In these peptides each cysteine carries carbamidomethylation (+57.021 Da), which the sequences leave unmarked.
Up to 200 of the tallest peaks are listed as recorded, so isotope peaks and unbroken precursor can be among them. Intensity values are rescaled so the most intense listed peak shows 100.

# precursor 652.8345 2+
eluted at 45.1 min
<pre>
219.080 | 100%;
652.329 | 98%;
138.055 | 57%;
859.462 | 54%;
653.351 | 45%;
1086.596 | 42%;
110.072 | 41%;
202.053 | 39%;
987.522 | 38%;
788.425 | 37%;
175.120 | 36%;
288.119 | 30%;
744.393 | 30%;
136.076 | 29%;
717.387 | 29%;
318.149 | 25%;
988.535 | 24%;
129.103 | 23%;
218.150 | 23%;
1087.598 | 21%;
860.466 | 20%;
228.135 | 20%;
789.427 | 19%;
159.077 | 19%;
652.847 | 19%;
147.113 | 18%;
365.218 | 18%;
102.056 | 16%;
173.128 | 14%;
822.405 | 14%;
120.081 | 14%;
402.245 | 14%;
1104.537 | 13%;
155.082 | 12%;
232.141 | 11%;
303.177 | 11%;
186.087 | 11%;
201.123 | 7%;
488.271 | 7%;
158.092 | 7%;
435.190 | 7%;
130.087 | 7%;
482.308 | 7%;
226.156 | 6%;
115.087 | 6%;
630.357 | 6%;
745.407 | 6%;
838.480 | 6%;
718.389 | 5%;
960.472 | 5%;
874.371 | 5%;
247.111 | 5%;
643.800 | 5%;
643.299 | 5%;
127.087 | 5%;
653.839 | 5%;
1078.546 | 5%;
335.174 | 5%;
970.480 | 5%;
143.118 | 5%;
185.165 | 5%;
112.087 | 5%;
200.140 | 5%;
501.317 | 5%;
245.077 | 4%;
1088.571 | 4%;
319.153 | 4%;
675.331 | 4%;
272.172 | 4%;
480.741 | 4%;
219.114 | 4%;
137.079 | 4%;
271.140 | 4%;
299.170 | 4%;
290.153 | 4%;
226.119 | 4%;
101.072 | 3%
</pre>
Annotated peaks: y1 (175.120); y2 (232.141); y3 (303.177); y4 (402.245); y5 (501.317); y6 (630.357); y7 (717.387); y8 (788.425); y9 (859.462); y10 (987.522); y11 (1086.596); b2 (219.080); b3 (318.149); y1-NH3 (158.092); b2-CH4SO (155.082); a3 (290.153); int AS (159.077); int VQ-CO (200.140); int M[Oxidation]V-CO (219.114); int VQ (228.135); int M[Oxidation]V (247.111); int QAA (271.140); int ASE (288.119); int VQA (299.170); Q immonium (101.072); E immonium (102.056); R-NH3 immonium (112.087); b3+i (319.153); y7+i (718.389); y8+i (789.427); y9+i (860.466); y11+i (1087.598)
Candidate peptides:
  AM[Oxidation]VQAASEVVAGR	99%
Precursor mass error: -0.8 ppm | Intensity explained: 48% | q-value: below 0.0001 | Source protein: Fumarate hydratase class II (fumC, A1B3A9) | Taxon: Paracoccus denitrificans | Neutral mass: 1303.654 Da

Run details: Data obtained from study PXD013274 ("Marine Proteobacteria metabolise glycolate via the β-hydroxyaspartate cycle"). This sample is of Paracoccus denitrificans PD1222 origin. Recorded for this sample: strain: PD1222; material: cells; time: mid-exponential phase; extract: SDS lysate, tryptic peptides (SP3). Proteins were proteolysed with trypsin. The instrument was Q Exactive.